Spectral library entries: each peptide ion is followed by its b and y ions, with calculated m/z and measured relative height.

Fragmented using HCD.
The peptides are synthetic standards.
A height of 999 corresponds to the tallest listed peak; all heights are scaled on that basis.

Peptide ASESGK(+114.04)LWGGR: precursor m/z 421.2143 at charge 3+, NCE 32
159.076	130 b2
175.119	100 y1
232.140	60 y2
238.124	10 y4 2+
288.119	10 b3
289.162	709 y3
375.151	10 b4
415.735	40 y6 2+
444.246	20 y7 2+
475.241	999 y4
487.762	30 y8 2+
588.325	559 y5
674.310	30 b6
787.394	20 b7
830.463	40 y6
887.485	70 y7
974.517	80 y8

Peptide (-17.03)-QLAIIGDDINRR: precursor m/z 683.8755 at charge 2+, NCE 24
175.119	333 y1
296.160	103 b3
394.704	128 y6 2+
409.245	999 b4
423.215	205 y7 2+
479.757	307 y8 2+
522.329	512 b5
536.299	231 y9 2+
558.347	743 y4
571.817	154 y10 2+
579.350	51 b6
673.374	282 y5
845.422	128 y7
958.506	51 y8
1192.632	128 b11

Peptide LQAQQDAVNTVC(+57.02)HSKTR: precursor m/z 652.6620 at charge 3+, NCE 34
175.119	250 y1
242.150	999 b2
276.167	191 y2
313.187	264 b3
394.695	59 y6 2+
404.262	73 y3
491.294	294 y4
494.753	103 y8 2+
551.775	338 y9 2+
601.309	191 y10 2+
628.353	397 y5
636.828	338 y11 2+
694.341	353 y12 2+
758.370	411 y13 2+
788.383	749 y6
822.400	191 y14 2+
840.910	88 b15 2+
857.918	632 y15 2+
887.452	264 y7
988.499	323 y8
1102.542	735 y9
1201.611	264 y10
1272.648	206 y11
1387.675	176 y12
1515.733	73 y13

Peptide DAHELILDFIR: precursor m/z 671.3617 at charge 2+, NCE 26
175.119	60 y1
288.203	20 y2
324.130	360 b3
435.271	190 y3
453.173	380 b4
550.298	130 y4
566.257	290 b5
578.330	999 y9 2+
613.848	200 y10 2+
663.382	320 y5
679.341	180 b6
776.466	360 y6
792.425	60 b7
889.551	480 y7
907.452	80 b8
1018.593	460 y8
1054.520	30 b9
1155.652	20 y9
1167.604	20 b10

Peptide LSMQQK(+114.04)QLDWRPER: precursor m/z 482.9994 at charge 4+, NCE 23
201.123	130 b2
372.201	549 y5 2+
415.713	30 b6 2+
429.714	80 y6 2+
447.906	50 y9 3+
460.222	30 b4
479.742	20 b7 2+
486.257	180 y7 2+
490.592	50 y10 3+
533.278	100 y11 3+
550.286	280 y8 2+
576.958	589 y12 3+
588.281	30 b5
593.798	90 b9 2+
605.969	999 y13 3+
671.355	90 y9 2+
735.384	90 y10 2+
799.413	70 y11 2+
830.419	10 b6

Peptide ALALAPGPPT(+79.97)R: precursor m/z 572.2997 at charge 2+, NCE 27
175.119	40 y1
185.128	180 b2
256.166	410 b3
352.660	130 y6 2+
369.250	200 b4
388.179	20 y7 2+
440.287	190 b5
550.238	50 y4
607.260	50 y5
704.313	999 y6
775.350	190 y7
888.434	90 y8
959.471	110 y9

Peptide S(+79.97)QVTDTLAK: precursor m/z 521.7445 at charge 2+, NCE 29
147.113	130 y1
218.150	110 y2
296.064	60 b2
331.234	30 y3
395.133	30 b3
432.282	130 y4
547.309	120 y5
648.356	999 y6
747.425	829 y7
875.483	30 y8

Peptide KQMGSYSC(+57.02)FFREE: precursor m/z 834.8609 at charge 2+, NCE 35
148.060	122 y1
257.161	366 b2
277.103	24 y2
388.201	219 b3
433.204	268 y3
445.223	49 b4
580.273	244 y4
695.318	49 b6
727.341	268 y5
782.350	49 b7
887.372	317 y6
942.381	24 b8
974.404	634 y7
1137.467	390 y8
1224.499	292 y9
1281.521	999 y10
1412.561	999 y11
1540.620	195 y12

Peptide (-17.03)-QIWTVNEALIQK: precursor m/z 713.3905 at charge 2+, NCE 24
147.113	200 y1
225.123	10 b2
275.171	370 y2
388.255	350 y3
411.203	260 b3
501.340	200 y4
508.293	40 y9 2+
512.250	410 b4
572.377	180 y5
601.332	100 y10 2+
611.319	140 b5
701.419	180 y6
725.362	20 b6
815.462	999 y7
854.404	110 b7
914.531	250 y8
925.441	90 b8
1015.578	160 y9
1038.526	40 b9

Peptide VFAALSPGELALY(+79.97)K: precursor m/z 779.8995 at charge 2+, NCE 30
147.113	20 y1
247.144	370 b2
318.181	420 b3
389.218	160 b4
390.142	180 y2
485.736	120 y8 2+
502.302	60 b5
503.227	170 y3
529.252	50 y9 2+
574.264	190 y4
589.334	20 b6
687.348	110 y5
816.390	40 y6
873.412	220 y7
970.465	999 y8
1057.497	529 y9
1170.581	250 y10
1241.618	150 y11
1312.655	170 y12

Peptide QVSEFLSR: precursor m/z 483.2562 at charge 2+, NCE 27
175.119	80 y1
228.134	180 b2
261.655	30 y4 2+
262.151	390 y2
315.166	10 b3
369.693	80 y6 2+
375.235	410 y3
522.303	759 y4
651.346	170 y5
738.378	999 y6
837.446	60 y7

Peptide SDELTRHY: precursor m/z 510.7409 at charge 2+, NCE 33
182.081	180 y1
203.066	789 b2
288.648	20 y4 2+
319.140	240 y2
332.109	490 b3
345.190	130 y5 2+
351.674	10 b6 2+
409.711	320 y6 2+
420.204	130 b7 2+
445.193	40 b4
467.225	290 y7 2+
475.241	230 y3
546.241	20 b5
576.289	999 y4
689.373	679 y5
702.342	300 b6
818.416	509 y6
839.401	120 b7
933.442	110 y7